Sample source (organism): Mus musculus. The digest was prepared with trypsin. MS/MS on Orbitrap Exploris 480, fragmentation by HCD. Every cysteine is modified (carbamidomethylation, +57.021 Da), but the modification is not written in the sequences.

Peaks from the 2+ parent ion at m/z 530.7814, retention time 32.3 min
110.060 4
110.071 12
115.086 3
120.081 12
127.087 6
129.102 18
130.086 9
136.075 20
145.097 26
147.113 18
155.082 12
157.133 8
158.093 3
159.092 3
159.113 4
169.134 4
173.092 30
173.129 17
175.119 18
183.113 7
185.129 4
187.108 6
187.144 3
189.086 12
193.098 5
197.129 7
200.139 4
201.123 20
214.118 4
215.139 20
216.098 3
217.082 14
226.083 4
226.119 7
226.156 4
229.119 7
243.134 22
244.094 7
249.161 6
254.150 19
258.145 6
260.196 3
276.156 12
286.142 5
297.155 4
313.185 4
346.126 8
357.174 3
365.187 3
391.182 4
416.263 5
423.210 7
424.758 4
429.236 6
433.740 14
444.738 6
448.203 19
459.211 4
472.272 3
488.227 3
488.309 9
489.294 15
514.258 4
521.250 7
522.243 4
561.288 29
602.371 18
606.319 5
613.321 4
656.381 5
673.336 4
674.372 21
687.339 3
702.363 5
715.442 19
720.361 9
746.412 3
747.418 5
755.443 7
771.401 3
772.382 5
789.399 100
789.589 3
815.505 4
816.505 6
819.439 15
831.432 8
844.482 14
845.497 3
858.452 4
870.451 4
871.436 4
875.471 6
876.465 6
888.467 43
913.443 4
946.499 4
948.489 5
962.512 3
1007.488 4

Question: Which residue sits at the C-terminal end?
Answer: K (lysine).

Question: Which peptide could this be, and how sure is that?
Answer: ATVN[Deamidated]LLGDEK (99%)

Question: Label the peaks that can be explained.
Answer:
- 147.113: y1+ +K
- 276.156: y2+ +E
- 391.182: y3+ +D
- 448.203: y4+ +G
- 561.288: y5+ +L
- 674.372: y6+ +L
- 789.399: y7+ +N[Deamidated]
- 888.467: y8+ +V
- 444.738: y8++
- 173.092: b2+ +AT
- 129.102: y1-H2O+
- 130.086: y1-NH3+
- 258.145: y2-H2O+
- 870.451: y8-H2O+
- 871.436: y8-NH3+
- 155.082: b2-H2O+
- 254.150: b3-H2O+
- 145.097: a2+
- 286.142: internal-LGD
- 429.236: internal-TVN[Deamidated]L

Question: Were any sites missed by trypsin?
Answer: No.

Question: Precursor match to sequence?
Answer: Expected m/z 530.7797; deviation +3.2 ppm.

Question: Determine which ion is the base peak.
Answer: m/z 789.399 represents y7+, namely the last 7 residues (NLLGDEK), charge 1+.